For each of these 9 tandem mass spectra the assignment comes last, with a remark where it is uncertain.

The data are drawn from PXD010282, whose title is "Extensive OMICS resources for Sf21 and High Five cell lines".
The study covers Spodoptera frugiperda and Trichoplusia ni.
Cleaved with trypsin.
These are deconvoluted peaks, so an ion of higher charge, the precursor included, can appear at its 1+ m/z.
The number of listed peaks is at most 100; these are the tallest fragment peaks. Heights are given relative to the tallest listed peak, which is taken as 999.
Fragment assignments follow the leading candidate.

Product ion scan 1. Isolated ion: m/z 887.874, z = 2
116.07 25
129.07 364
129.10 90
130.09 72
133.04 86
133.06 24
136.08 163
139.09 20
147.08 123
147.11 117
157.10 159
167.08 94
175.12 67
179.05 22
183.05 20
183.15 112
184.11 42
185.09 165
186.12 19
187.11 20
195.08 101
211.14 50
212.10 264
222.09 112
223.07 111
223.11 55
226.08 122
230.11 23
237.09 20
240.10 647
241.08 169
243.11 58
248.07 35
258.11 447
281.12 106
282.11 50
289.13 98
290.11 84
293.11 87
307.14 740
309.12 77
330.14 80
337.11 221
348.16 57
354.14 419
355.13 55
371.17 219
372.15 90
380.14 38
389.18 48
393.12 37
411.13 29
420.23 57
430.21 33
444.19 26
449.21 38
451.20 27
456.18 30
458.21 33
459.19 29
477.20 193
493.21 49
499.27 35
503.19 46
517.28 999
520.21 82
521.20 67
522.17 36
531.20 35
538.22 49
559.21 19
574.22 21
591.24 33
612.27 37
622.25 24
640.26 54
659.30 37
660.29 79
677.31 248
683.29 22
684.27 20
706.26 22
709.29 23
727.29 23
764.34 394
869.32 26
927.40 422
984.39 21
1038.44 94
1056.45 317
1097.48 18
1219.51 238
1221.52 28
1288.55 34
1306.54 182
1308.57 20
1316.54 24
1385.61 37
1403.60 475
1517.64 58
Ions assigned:
y1-H2O	129.10
y1-NH3	130.09
imm(C(cam))	133.04
imm(Y)	136.08
y1	147.11
internal-PS-CO	157.10
internal-PS-H2O	167.08
internal-PI-CO	183.15
internal-NP-CO	184.11
internal-PS	185.09
internal-PI	211.14
internal-NP	212.10
a2	230.11
b2-H2O	240.10
b2-NH3	241.08
internal-QN	243.11
internal-SC(+57.02)	248.07
b2	258.11
y2-H2O	289.13
internal-YE	293.11
y2	307.14
internal-PSY-H2O	330.14
internal-PSY	348.16
b3-H2O	354.14
b3-NH3	355.13
internal-C(+57.02)PI	371.17
b3	372.15
internal-SYE	380.14
y3	420.23
b4-H2O	451.20
internal-YEY	456.18
internal-SC(+57.02)PI	458.21
internal-PSYE	477.20
y4-H2O	499.27
y4	517.28
y8-NH3++	520.21
internal-C(+57.02)PIC(+57.02)	531.20
b5-H2O	538.22
internal-PSYEY	640.26
y5-NH3	660.29
y5	677.31
internal-PSYEYS	727.29
y6	764.34
y7	927.40
y8-H2O	1038.44
y8	1056.45
y9	1219.51
y10	1306.54
y11	1403.60
y12	1517.64
ID: EQNPSYEYSC(+57.02)PIC(+57.02)K, probability 0.99
Theoretical neutral mass: 1773.7338 Da

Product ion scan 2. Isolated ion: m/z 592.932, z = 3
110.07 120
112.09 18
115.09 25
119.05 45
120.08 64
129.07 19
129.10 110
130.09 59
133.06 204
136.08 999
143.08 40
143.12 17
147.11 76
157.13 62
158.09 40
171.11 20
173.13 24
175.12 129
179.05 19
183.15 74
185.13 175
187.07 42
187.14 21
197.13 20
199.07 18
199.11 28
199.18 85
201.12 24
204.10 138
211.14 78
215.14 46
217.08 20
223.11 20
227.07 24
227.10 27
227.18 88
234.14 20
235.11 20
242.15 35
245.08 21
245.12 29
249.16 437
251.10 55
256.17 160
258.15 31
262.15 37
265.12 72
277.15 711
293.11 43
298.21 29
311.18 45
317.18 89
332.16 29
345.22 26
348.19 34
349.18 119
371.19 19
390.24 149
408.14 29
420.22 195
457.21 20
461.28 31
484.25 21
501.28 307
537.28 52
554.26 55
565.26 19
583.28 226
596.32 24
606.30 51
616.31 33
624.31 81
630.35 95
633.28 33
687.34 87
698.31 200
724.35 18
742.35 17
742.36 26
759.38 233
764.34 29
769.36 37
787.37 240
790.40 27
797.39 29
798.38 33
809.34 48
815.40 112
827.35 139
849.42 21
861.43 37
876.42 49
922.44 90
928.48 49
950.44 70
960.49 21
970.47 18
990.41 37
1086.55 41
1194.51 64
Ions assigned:
imm(R-NH3)	112.09
imm(Y)	136.08
y1-NH3	158.09
y1	175.12
y2-NH3	245.12
y2	262.15
b3	311.18
y3-NH3	332.16
y3	349.18
internal-YED	408.14
y4	420.22
b5	537.28
y5	583.28
a6	596.32
b6-H2O	606.30
b6	624.31
y6	698.31
a7	759.38
b7-H2O	769.36
b7	787.37
y7-H2O	809.34
y7	827.35
a8	922.44
b8	950.44
y8	990.41
b10	1194.51
ID: GPRPESYYEDYASSR, probability 0.99
Theoretical neutral mass: 1775.7751 Da

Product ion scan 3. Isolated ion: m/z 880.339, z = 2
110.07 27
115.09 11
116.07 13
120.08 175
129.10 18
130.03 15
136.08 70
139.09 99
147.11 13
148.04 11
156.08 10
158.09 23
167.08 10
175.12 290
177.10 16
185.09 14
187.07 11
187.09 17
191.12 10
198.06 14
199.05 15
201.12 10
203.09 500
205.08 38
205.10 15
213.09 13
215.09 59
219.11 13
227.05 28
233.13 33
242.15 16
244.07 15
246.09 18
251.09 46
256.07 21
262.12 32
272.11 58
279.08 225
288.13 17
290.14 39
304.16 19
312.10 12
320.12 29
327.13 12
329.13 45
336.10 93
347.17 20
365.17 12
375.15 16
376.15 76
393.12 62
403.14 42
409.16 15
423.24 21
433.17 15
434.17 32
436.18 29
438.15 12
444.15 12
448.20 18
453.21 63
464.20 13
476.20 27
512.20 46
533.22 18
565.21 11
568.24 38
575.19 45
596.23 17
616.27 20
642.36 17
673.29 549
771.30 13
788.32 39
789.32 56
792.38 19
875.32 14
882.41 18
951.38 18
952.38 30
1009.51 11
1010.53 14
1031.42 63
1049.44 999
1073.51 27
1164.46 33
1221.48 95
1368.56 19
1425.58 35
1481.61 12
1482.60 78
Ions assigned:
imm(F)	120.08
imm(Y)	136.08
y1-NH3	158.09
y1	175.12
b2-CH4SO	215.09
internal-MGG	246.09
a2	251.09
internal-GGF	262.12
b2	279.08
y2	290.14
internal-FGD	320.12
b4-CH4SO	329.13
b3	336.10
internal-DPY	376.15
b4	393.12
internal-GDPY	433.17
y3-NH3	436.18
y3	453.21
y7++	476.20
b6-CH4SO	533.22
internal-PYDGY	596.23
y4	616.27
y5	673.29
y6-NH3	771.30
y6	788.32
y7	951.38
y8-NH3	1031.42
y13	1481.61
ID: M(+15.99)MGGFGDPYDGYYDR, probability 0.80; alternatively MM(+15.99)GGFGDPYDGYYDR, probability 0.15
The doubt is over which residue is modified.

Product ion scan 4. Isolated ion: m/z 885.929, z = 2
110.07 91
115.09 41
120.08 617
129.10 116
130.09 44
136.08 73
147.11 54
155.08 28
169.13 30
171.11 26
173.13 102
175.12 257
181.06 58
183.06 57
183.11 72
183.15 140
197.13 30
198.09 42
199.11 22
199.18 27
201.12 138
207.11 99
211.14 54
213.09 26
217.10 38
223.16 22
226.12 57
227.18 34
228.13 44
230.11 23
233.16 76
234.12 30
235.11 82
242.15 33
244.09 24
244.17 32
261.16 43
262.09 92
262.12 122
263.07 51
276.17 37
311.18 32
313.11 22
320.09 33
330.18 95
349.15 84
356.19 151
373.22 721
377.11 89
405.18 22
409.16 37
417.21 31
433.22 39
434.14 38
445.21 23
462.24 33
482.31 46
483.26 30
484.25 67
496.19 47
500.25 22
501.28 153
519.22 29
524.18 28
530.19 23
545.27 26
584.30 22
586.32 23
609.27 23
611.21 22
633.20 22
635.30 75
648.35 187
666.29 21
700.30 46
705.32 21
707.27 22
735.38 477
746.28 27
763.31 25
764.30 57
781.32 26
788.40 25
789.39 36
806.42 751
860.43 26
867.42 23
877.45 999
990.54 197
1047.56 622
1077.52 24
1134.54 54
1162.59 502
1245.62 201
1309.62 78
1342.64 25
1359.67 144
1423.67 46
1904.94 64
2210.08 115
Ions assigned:
imm(F)	120.08
internal-GL	171.11
a2	173.13
y1	175.12
b2-H2O	183.11
internal-PT	199.11
b2	201.12
internal-SF-CO	207.11
internal-SF-H2O	217.10
internal-QP	226.12
internal-AAS	230.11
internal-FN-CO	234.12
internal-SF	235.11
internal-GLA	242.15
internal-NM(+15.99)	262.09
internal-FN	262.12
internal-M(+15.99)D	263.07
y2	276.17
internal-M(+15.99)DG	320.09
b3-H2O	330.18
internal-SFN	349.15
y3-NH3	356.19
y3	373.22
internal-NM(+15.99)D	377.11
internal-FNM(+15.99)	409.16
internal-NM(+15.99)DG	434.14
b4-NH3	445.21
b4	462.24
y4-H2O	483.26
y4-NH3	484.25
internal-SFNM(+15.99)	496.19
y4	501.28
internal-FNM(+15.99)D	524.18
b5-CH4SO	545.27
b5	609.27
y5	648.35
b6-NH3	707.27
y6	735.38
b7-H2O	763.31
b7-NH3	764.30
b7	781.32
y7-NH3	789.39
y7	806.42
y8-NH3	860.43
y8	877.45
y9	990.54
y10	1047.56
y11	1162.59
y12-CH4SO	1245.62
y12	1309.62
y13-CH4SO	1359.67
y13	1423.67
ID: ISFNM(+15.99)DGLAASFQPTR, probability 0.99
Theoretical neutral mass: 1769.8407 Da

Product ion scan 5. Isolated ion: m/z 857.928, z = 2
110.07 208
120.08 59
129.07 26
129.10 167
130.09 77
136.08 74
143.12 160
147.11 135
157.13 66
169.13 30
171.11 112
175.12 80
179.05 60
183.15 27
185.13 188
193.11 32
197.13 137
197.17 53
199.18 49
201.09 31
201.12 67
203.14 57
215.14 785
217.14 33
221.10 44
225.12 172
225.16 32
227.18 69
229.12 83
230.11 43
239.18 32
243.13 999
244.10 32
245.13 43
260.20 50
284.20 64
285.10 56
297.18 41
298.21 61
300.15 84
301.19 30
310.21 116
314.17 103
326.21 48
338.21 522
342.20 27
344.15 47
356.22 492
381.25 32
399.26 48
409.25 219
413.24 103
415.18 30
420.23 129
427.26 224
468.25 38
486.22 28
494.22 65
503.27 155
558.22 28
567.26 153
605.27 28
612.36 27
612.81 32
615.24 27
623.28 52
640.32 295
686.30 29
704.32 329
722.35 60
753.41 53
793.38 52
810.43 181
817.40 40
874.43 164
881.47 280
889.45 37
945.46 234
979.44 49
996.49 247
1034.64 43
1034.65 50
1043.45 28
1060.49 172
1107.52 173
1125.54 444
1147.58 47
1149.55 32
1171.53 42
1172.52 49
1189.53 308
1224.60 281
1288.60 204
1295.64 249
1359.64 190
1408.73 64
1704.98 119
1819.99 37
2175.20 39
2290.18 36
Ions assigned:
imm(H)	110.07
internal-AG	129.07
y1-H2O	129.10
y1-NH3	130.09
internal-AV-CO	143.12
y1	147.11
internal-LA-CO	157.13
internal-AV	171.11
internal-LA	185.13
internal-LL-CO	199.18
internal-VE-CO	201.12
a2	215.14
b2-H2O	225.12
internal-LL	227.18
internal-VE	229.12
b2	243.13
y2	260.20
internal-LAV	284.20
internal-HM(+15.99)	285.10
internal-LLA	298.21
internal-AVE	300.15
b3-H2O	338.21
internal-VED	344.15
b3	356.22
a4	399.26
b4-H2O	409.25
internal-LAVE	413.24
internal-AVED	415.18
y3	420.23
b4	427.26
y4-CH4SO	503.27
internal-IHM(+15.99)C(+57.02)	558.22
y4	567.26
y5-CH4SO	640.32
y5	704.32
y6-CH4SO	753.41
y7-CH4SO	810.43
y6	817.40
y7	874.43
y8-CH4SO	881.47
y8	945.46
y9-CH4SO	996.49
y9	1060.49
y10-CH4SO	1125.54
y10-H2O	1171.53
y10-NH3	1172.52
y10	1189.53
y11-CH4SO	1224.60
y11	1288.60
y12-CH4SO	1295.64
y12	1359.64
y13-CH4SO	1408.73
ID: ELLAVEDAGIHM(+15.99)C(+57.02)LK, probability 0.99
Theoretical neutral mass: 1713.8430 Da

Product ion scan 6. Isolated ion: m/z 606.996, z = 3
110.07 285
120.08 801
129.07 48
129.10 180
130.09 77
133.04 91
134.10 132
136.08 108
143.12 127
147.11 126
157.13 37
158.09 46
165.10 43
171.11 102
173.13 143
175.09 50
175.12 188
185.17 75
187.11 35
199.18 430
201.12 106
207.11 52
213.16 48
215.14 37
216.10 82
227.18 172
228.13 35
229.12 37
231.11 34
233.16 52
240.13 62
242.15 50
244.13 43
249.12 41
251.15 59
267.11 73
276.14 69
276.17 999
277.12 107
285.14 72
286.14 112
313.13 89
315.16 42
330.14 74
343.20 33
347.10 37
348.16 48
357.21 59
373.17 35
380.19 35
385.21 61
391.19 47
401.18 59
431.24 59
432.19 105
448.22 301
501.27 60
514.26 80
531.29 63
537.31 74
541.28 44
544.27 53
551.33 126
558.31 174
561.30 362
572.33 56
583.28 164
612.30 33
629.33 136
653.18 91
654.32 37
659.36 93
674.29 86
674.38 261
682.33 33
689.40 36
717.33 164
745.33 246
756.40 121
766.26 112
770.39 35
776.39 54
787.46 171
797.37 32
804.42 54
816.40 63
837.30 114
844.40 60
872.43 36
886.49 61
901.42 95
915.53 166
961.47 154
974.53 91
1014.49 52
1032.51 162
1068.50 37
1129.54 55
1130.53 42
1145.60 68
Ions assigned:
imm(F)	120.08
internal-GA	129.07
internal-LG-CO	143.12
y1-NH3	158.09
internal-LG	171.11
y1	175.12
internal-VS	187.11
internal-LL-CO	199.18
y4-NH3++	216.10
internal-LL	227.18
internal-GAL	242.15
b2	244.13
internal-QF	276.14
y2	276.17
internal-LGD	286.14
b6++	315.16
b3	343.20
internal-DVSA	373.17
b7-NH3++	380.19
y3	391.19
y4	448.22
b5	501.27
y5-NH3	544.27
y5	561.30
b6-NH3	612.30
b6	629.33
y6	674.38
b7	776.39
y9	915.53
b9	961.47
b10	1032.51
b11	1145.60
ID: KDVSAQFQGALLLGDTR, probability 0.99
Theoretical neutral mass: 1817.9636 Da

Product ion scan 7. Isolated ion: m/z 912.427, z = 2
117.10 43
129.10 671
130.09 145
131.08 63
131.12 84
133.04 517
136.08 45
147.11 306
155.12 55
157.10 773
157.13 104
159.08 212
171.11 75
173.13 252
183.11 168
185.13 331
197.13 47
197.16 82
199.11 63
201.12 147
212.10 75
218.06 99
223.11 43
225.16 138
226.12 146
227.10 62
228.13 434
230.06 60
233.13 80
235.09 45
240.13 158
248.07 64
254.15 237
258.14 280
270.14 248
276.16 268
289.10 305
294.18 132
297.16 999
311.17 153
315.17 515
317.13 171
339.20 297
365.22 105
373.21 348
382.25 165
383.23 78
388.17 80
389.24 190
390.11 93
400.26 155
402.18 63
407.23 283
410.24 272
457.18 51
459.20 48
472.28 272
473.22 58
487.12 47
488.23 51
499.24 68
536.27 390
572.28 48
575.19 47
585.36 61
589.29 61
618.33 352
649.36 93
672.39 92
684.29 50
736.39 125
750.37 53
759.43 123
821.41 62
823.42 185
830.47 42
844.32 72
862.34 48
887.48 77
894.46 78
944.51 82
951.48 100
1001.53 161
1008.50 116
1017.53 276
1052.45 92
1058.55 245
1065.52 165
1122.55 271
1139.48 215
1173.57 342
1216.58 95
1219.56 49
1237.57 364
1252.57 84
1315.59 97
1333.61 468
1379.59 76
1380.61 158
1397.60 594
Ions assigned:
y1-H2O	129.10
y1-NH3	130.09
imm(C(cam))	133.04
imm(Y)	136.08
y1	147.11
a2	157.13
b2	185.13
y2-H2O	258.14
y2	276.16
y3	373.21
y4	488.23
b6	572.28
y9	1052.45
y10	1139.48
y11	1252.57
ID: IAVC(+57.02)GAISGYNETDPEK, probability 0.90
Theoretical neutral mass: 1822.8407 Da
Looks chimeric with: GVASIC(+57.02)NGGGGASSIM(+15.99)IEK [z=2] - b2 157.10, b3 228.13, b4 315.17, y3 389.24, y4 536.27, y5 649.36, y6 736.39, y7 823.42, y8 894.46, y9 951.48, y10 1008.50, y11 1065.52, y12 1122.55

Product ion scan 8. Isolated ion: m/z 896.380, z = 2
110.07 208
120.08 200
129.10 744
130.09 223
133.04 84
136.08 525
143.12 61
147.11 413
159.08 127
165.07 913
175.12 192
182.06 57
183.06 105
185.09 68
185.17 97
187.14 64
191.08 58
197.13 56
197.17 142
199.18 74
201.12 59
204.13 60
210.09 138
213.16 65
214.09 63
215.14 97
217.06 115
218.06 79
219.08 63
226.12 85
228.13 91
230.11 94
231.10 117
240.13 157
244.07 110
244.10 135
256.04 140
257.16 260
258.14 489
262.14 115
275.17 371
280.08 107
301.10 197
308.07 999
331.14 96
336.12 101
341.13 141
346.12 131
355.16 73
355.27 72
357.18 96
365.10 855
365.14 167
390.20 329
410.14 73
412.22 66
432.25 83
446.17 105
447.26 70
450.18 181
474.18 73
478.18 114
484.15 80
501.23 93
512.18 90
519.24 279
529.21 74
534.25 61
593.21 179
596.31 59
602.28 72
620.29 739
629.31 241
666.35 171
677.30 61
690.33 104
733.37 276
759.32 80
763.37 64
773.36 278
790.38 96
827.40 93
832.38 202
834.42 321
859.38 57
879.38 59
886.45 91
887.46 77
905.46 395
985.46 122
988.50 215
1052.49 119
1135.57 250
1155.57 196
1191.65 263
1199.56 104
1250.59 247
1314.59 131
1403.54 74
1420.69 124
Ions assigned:
imm(F)	120.08
y1-H2O	129.10
y1-NH3	130.09
imm(C(cam))	133.04
y1	147.11
y2-H2O	257.16
y2-NH3	258.14
y2	275.17
a2	280.08
b3-CH4SO	301.10
b2	308.07
internal-C(+57.02)GL	331.14
internal-TED	346.12
b3	365.10
y3	390.20
internal-DFM(+15.99)	410.14
internal-C(+57.02)GLD	446.17
a4	450.18
internal-TEDQ	474.18
b4	478.18
y4-H2O	501.23
y4	519.24
b5-CH4SO	529.21
b5	593.21
y5-H2O	602.28
y5	620.29
y6	733.37
y7	834.42
y8	905.46
y9-CH4SO	988.50
y9	1052.49
y10-CH4SO	1135.57
y10	1199.56
y11-CH4SO	1250.59
y11	1314.59
y13-CH4SO	1420.69
ID: M(+15.99)C(+57.02)GLDFM(+15.99)ATITEDQK, probability 0.99
Theoretical neutral mass: 1790.7525 Da

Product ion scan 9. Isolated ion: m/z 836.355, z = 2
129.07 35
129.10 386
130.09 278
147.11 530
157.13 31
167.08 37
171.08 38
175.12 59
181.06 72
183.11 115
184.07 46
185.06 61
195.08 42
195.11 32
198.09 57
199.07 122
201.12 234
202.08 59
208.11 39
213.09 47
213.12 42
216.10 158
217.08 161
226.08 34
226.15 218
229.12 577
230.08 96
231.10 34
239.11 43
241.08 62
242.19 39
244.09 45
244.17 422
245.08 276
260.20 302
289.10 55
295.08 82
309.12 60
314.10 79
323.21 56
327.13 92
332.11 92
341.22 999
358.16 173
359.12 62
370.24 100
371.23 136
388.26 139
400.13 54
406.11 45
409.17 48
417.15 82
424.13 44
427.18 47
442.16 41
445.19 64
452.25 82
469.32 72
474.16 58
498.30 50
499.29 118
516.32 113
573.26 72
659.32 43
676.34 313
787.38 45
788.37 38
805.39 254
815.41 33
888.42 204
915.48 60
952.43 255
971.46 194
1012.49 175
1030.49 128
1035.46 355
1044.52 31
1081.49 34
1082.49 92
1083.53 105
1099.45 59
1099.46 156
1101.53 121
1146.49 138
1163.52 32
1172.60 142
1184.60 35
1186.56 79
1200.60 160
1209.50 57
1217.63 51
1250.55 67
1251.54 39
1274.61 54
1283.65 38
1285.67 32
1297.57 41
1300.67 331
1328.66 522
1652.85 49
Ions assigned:
y1-H2O	129.10
y1-NH3	130.09
y1	147.11
a2	201.12
b2	229.12
y2-H2O	242.19
y2	260.20
internal-DES-H2O	314.10
internal-DES	332.11
b3	358.16
y3-H2O	370.24
y3-NH3	371.23
y3	388.26
internal-C(+57.02)QQ	417.15
b4-H2O	427.18
b4	445.19
y4-H2O	498.30
y4-NH3	499.29
y4	516.32
b5	573.26
y5-NH3	659.32
y5	676.34
y6-H2O	787.38
y6-NH3	788.37
y6	805.39
y7-CH4SO	888.42
y7	952.43
y8-CH4SO	1035.46
y8	1099.46
y9-CH4SO	1163.52
y9-H2O	1209.50
y10-CH4SO	1250.55
ID: LDESQM(+15.99)M(+15.99)EC(+57.02)QQLK, probability 0.99
Theoretical neutral mass: 1670.6950 Da